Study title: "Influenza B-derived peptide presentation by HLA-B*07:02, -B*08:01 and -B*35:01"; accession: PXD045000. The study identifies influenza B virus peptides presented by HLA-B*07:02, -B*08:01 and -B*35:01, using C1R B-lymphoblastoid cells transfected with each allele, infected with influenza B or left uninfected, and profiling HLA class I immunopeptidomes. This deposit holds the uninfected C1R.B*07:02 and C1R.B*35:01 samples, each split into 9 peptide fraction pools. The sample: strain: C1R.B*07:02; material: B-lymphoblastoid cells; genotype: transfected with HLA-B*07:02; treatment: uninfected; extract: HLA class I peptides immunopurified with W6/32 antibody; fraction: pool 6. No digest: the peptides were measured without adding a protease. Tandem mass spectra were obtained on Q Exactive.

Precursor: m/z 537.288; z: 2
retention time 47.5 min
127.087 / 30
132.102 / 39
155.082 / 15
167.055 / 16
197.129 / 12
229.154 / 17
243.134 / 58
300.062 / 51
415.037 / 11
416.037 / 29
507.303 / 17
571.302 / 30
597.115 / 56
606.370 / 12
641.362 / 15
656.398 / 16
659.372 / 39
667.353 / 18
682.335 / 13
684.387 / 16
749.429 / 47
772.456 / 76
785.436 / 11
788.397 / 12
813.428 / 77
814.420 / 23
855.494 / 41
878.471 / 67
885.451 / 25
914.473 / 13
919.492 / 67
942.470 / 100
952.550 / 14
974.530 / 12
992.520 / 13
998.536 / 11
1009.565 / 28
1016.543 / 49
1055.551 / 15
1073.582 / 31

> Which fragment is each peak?
a(2) 127.087 | y(1) 132.102 | b(2) 155.082 | y(2)-H2O 243.134 | b(5)-CH4SO 507.303 | b(5) 571.302 | y(5)-H2O 641.362 | y(5) 659.372 | b(6)-NH3 667.353 | b(6) 684.387 | b(7)-CH4SO 749.429 | y(6) 772.456 | a(7) 785.436 | b(7) 813.428 | y(7)-CH4SO 855.494 | b(8)-CH4SO 878.471 | a(8) 914.473 | y(7) 919.492 | b(8) 942.470 | y(8)-CH4SO 952.550 | y(8)-H2O 998.536 | y(8) 1016.543

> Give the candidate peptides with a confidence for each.
GPM(ox)LRLEEL
Reliability: 0.99

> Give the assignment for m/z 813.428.
Assignment for m/z 813.428: b(7), i.e. the first 7 residues (GPMLRLE), charge 1+.

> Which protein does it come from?
Inositol 1,4,5-trisphosphate-gated calcium channel ITPR1 (ITPR1, Q14643), residues 533 to 541.